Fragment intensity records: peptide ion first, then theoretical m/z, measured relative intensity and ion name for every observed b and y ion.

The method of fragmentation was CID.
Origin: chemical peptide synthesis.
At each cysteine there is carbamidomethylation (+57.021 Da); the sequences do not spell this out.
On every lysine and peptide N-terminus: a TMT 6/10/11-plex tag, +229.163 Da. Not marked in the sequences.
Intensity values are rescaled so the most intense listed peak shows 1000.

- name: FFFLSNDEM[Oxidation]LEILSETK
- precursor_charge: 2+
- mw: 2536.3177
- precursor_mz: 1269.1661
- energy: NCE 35
Mass	Abundance	annotation
376.276	130	y1
377.239	143	b1
477.323	312	y2
524.307	338	b2
606.366	143	y3
671.375	610	b3
693.398	675	y4
784.460	701	b4
806.482	624	y5
871.492	299	b5
919.566	428	y6
933.982	26	y14^2
985.534	208	b6
1007.516	13	y15^2
1048.609	325	y7
1081.050	52	y16^2
1100.561	1000	b7
1161.693	234	y8
1229.604	831	b8
1308.728	130	y9
1376.639	117	b9
1437.771	442	y10
1489.724	221	b10
1552.798	143	y11
1618.766	299	b11
1666.841	169	y12
1731.850	299	b12
1753.873	403	y13
1844.934	234	b13
1866.957	182	y14
1931.966	78	b14

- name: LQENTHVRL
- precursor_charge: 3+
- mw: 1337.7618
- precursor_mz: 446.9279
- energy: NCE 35
Mass	Abundance	annotation
262.669	454	y4^2
288.203	227	y2
313.193	454	y5^2
343.254	364	b1
370.214	273	y6^2
387.271	909	y3
471.313	546	b2
476.756	318	b6^2
524.330	1000	y4
526.290	182	b7^2
600.355	773	b3
604.341	273	b8^2
625.378	364	y5
714.398	409	b4
739.421	136	y6
815.446	227	b5

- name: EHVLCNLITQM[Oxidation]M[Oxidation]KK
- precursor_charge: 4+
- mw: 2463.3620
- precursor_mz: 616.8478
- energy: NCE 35
Mass	Abundance	annotation
248.639	43	b2^2
298.174	75	b3^2
343.206	54	y4^3
354.716	75	b4^2
359.213	21	b1
367.270	32	y2^2
376.276	97	y1
385.893	21	y5^3
419.575	86	y6^3
434.731	108	b5^2
440.788	75	y3^2
457.270	54	y7^3
491.753	269	b6^2
494.964	43	y8^3
496.272	118	b2
514.306	161	y4^2
532.979	32	y9^3
548.295	1000	b7^2
578.335	183	y5^2
586.322	129	y10^3
595.340	731	b3
604.837	183	b8^2
624.017	86	y11^3
628.859	796	y6^2
655.360	65	b9^2
657.040	54	y12^3
685.401	699	y7^2
697.038	54	b13^3
702.726	21	y13^3
708.424	108	b4
719.390	32	b10^2
733.534	11	y2
741.943	65	y8^2
792.907	43	b11^2
798.965	194	y9^2
866.425	11	b12^2
868.455	21	b5
878.980	194	y10^2
935.522	11	y11^2
982.498	21	b6
1095.582	21	b7
1208.666	11	b8

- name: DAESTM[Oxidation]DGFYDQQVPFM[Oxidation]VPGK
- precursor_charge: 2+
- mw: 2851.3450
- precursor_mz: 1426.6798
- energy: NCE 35
Mass	Abundance	annotation
416.234	10	b2
433.297	20	y2
530.350	680	y3
545.277	70	b3
629.418	90	y4
632.309	30	b4
733.357	30	b5
776.454	30	y5
880.392	30	b6
923.522	10	y6
995.419	480	b7
1020.575	1000	y7
1052.440	30	b8
1119.643	110	y8
1199.509	100	b9
1247.702	30	y9
1362.572	580	b10
1375.760	240	y10
1477.599	370	b11
1490.787	60	y11
1605.658	50	b12
1653.851	50	y12
1733.716	180	b13
1832.785	680	b14
1857.941	290	y14
1972.968	20	y15

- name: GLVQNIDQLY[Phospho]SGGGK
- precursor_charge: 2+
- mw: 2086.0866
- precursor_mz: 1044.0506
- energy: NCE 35
Mass	Abundance	annotation
376.276	510	y1
400.276	140	b2
433.297	60	y2
490.319	290	y3
495.747	10	y7^2
499.344	160	b3
547.340	90	y4
617.289	40	y9^2
627.403	150	b4
634.372	160	y5
673.831	90	y10^2
730.853	40	y11^2
741.446	230	b5
844.416	20	y13^2
854.530	250	b6
877.402	160	y6
969.557	1000	b7
990.486	620	y7
1097.615	170	b8
1118.544	30	y8
1210.699	160	b9
1233.571	250	y9
1346.656	100	y10
1453.729	80	b10
1460.698	170	y11
1540.761	10	b11
1588.757	20	y12
1597.782	30	b12
1654.804	20	b13
1687.825	50	y13
1711.825	60	b14
1800.909	10	y14

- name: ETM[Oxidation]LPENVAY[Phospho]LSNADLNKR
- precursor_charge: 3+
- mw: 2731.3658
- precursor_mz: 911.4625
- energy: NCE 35
Mass	Abundance	annotation
266.692	30	y2^2
323.714	30	y3^2
359.213	120	b1
380.256	1000	y4^2
437.769	110	y5^2
460.260	130	b2
473.288	230	y6^2
530.309	140	y7^2
532.377	20	y2
573.825	190	y8^2
607.296	210	b3
630.367	190	y9^2
646.420	220	y3
720.380	410	b4
751.882	120	y10^2
759.504	190	y4
787.401	210	y11^2
817.433	60	b5
836.935	40	y12^2
874.531	280	y5
893.956	800	y13^2
945.568	120	y6
946.475	170	b6
958.477	300	y14^2
1007.004	930	y15^2
1059.611	110	y7
1060.518	160	b7
1063.546	210	y16^2
1137.064	50	y17^2
1146.643	210	y8
1159.587	140	b8
1187.587	150	y18^2
1230.624	190	b9
1259.727	110	y9
1279.634	250	b18^2
1473.653	60	b10
1502.757	40	y10
1573.794	50	y11
1586.737	40	b11
1787.812	20	b13
1858.850	10	b14
1973.876	110	b15

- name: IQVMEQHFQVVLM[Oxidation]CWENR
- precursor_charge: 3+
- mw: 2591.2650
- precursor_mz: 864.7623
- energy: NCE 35
Mass	Abundance	annotation
289.162	45	y2
343.254	45	b1
418.204	23	y3
471.313	45	b2
548.295	477	b7^2
570.381	114	b3
604.284	91	y4
621.829	409	b8^2
675.818	45	y10^2
685.858	1000	b9^2
701.422	114	b4
735.392	1000	b10^2
749.352	45	y11^2
764.314	205	y5
784.926	705	b11^2
817.882	68	y12^2
830.464	386	b5
841.469	364	b12^2
881.911	23	y13^2
911.350	205	y6
914.986	136	b13^2
958.523	409	b6
995.002	23	b14^2
1024.434	273	y7
1061.487	45	y16^2
1088.041	23	b15^2
1095.582	136	b7
1123.502	318	y8
1125.516	114	y17^2
1152.562	136	b16^2
1209.584	91	b17^2
1222.571	159	y9
1242.650	45	b8
1350.629	182	y10
1497.698	68	y11

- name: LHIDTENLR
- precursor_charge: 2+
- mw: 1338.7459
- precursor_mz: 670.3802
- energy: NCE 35
Mass	Abundance	annotation
288.203	20	y2
343.254	130	b1
354.716	10	b4^2
402.246	130	y3
405.240	20	b5^2
469.761	30	b6^2
480.313	110	b2
499.257	60	y8^2
526.782	140	b7^2
583.324	50	b8^2
593.397	130	b3
632.336	1000	y5
708.424	770	b4
747.363	140	y6
809.472	20	b5
860.447	140	y7
938.514	110	b6
997.506	370	y8
1052.557	60	b7
1165.641	100	b8

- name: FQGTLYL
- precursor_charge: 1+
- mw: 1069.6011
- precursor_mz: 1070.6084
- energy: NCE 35
Mass	Abundance	annotation
377.239	70	b1
505.297	140	b2
562.319	90	b3
663.366	430	b4
694.377	20	y6
776.450	780	b5
939.514	1000	b6

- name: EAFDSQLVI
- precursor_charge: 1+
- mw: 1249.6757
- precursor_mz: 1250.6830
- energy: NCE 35
Mass	Abundance	annotation
359.213	10	b1
430.250	30	b2
577.318	50	b3
692.345	380	b4
779.377	60	b5
907.436	340	b6
1020.520	700	b7
1119.588	1000	b8

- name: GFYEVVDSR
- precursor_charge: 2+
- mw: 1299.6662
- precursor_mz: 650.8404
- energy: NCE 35
Mass	Abundance	annotation
262.151	690	y2
287.192	20	b1
377.178	10	y3
434.260	40	b2
575.315	80	y5
597.323	40	b3
704.357	10	y6
726.366	180	b4
825.434	120	b5
867.421	30	y7
924.503	90	b6
1014.489	10	y8
1039.530	1000	b7
1126.562	20	b8

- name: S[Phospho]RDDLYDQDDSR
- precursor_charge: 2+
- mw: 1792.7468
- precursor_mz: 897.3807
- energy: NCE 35
Mass	Abundance	annotation
262.151	230	y2
377.178	280	y3
397.169	60	b1
449.680	50	y7^2
492.205	30	y4
506.223	20	y8^2
530.239	40	b6^2
553.270	30	b2
563.736	10	y9^2
620.263	1000	y5
621.249	250	y10^2
651.782	20	b8^2
668.297	230	b3
699.300	40	y11^2
709.295	180	b9^2
735.290	110	y6
783.324	300	b4
810.325	30	b11^2
1011.438	540	y8
1059.471	40	b6
1126.465	440	y9
1174.498	510	b7
1241.492	100	y10
1302.557	20	b8
1397.593	40	y11
1417.583	160	b9
1532.610	290	b10